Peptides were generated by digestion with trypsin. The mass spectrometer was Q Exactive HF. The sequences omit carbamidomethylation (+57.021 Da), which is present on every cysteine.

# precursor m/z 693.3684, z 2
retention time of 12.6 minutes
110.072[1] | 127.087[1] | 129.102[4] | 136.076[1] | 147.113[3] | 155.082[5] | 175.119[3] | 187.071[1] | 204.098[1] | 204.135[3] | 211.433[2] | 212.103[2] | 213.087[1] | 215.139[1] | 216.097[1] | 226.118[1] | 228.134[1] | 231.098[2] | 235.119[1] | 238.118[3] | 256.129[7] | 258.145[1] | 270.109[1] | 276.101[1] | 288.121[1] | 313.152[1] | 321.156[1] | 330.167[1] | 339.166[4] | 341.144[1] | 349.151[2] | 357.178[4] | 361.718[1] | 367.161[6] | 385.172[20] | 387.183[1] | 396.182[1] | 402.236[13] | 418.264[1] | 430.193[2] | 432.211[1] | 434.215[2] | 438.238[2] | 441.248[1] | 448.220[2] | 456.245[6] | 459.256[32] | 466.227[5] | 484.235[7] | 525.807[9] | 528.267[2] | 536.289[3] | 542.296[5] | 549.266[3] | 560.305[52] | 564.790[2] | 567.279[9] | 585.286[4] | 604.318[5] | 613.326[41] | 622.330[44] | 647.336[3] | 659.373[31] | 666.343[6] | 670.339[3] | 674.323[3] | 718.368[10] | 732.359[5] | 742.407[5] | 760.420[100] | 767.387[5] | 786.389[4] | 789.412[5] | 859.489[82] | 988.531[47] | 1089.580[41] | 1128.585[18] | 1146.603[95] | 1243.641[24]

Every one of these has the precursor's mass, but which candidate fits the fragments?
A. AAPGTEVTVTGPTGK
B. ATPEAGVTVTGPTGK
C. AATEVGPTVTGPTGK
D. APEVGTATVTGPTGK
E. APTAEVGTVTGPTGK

AAPGTEVTVTGPTGK, labeled A. Count of matched b and y ions: 12 for A, 8 for B, 9 for C, 7 for D and 7 for E.

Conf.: confident
Assignments:
y1	147.113
y2	204.135
y4	402.236
y5	459.256
y6	560.305
y7	659.373
y8	760.420
y9	859.489
y10	988.531
y11	1089.580
y12	1146.603
y13²⁺	622.330
y1-H2O	129.102
y5-H2O	441.248
y6-H2O	542.296
y8-H2O	742.407
y11-H2O²⁺	536.289
y12-H2O	1128.585
y13-H2O²⁺	613.326
int(PG-CO)	127.087
int(PG)	155.082
int(TE-H2O)	213.087
int(APG)	226.118
int(TE)	231.098
int(PGT-H2O)	238.118
int(PGT)	256.129
int(VTG)	258.145
int(GTE-H2O)	270.109
int(GTE)	288.121
int(GPTG)	313.152
int(TEV)	330.167
int(TGPT)	357.178
int(PGTE)	385.172
int(PGTEVT)	585.286